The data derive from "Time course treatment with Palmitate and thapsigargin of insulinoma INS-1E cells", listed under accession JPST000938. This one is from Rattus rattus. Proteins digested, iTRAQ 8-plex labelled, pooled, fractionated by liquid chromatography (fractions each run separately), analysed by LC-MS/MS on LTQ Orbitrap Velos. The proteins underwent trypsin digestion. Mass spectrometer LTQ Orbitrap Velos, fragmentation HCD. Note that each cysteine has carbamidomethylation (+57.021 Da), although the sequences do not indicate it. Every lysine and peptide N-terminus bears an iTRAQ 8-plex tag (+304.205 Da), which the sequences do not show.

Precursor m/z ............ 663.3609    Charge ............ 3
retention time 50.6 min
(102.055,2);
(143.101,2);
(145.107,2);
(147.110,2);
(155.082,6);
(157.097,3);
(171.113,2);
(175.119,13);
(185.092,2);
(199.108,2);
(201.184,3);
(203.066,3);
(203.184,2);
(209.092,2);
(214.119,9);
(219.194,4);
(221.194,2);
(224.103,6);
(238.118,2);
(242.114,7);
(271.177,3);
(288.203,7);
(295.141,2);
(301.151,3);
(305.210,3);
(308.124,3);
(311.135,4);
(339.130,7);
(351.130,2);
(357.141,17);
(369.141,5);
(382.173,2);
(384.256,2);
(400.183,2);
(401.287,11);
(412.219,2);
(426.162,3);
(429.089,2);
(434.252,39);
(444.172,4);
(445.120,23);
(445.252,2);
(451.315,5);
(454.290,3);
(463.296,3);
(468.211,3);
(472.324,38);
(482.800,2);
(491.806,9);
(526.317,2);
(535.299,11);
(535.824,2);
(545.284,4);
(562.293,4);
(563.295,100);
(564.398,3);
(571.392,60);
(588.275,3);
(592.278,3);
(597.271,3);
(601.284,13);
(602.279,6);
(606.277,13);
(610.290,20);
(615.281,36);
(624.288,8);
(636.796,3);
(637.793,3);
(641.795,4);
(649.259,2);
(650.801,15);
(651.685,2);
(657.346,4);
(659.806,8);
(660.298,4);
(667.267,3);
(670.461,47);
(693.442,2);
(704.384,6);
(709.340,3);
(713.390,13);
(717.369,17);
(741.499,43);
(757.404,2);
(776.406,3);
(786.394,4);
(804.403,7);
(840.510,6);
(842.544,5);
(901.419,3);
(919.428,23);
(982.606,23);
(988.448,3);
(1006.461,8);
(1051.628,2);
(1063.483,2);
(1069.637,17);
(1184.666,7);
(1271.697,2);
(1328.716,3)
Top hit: EEPGSDSGT[-18.0106]TAVVALIR
Reliability: 85%
Other candidates: something else (confidence 15%)
Mods: dehydration on T9
Precursor error: +4.0 ppm
Share of listed intensity explained: 68%
Cleavages seen: 16 of 16
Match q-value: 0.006
Source protein: Protein phosphatase 1G (Ppm1g, F1LNI5)
Residues: 318-334
Measured neutral mass: 1987.061 Da
Identified fragments: 175.119 y1+ | 288.203 y2+ | 401.287 y3+ | 472.324 y4+ | 571.392 y5+ | 670.461 y6+ | 741.499 y7+ | 842.544 y8+ | 463.296 y9++ | 982.606 y10+ | 491.806 y10++ | 1069.637 y11+ | 1184.666 y12+ | 1271.697 y13+ | 1328.716 y14+ | 713.390 y15++ | 434.252 b1+ | 563.295 b2+ | 717.369 b4+ | 804.403 b5+ | 919.428 b6+ | 1006.461 b7+ | 1063.483 b8+ | 271.177 y2-NH3+ | 384.256 y3-NH3+ | 454.290 y9-H2O++ | 482.800 y10-H2O++ | 1051.628 y11-H2O+ | 526.317 y11-H2O++ | 704.384 y15-H2O++ | 545.284 b2-H2O+ | 786.394 b5-H2O+ | 901.419 b6-H2O+ | 988.448 b7-H2O+ | 535.299 a2+ | 776.406 a5+ | 155.082 PG internal | 157.097 T[-18.0106]T-CO internal | 171.113 AV internal | 185.092 T[-18.0106]T internal | 203.066 SD internal | 224.103 PGS-H2O internal | 242.114 PGS internal | 357.141 PGSD internal | 444.172 PGSDS internal | 102.055 imm E | 305.210 cleaved tag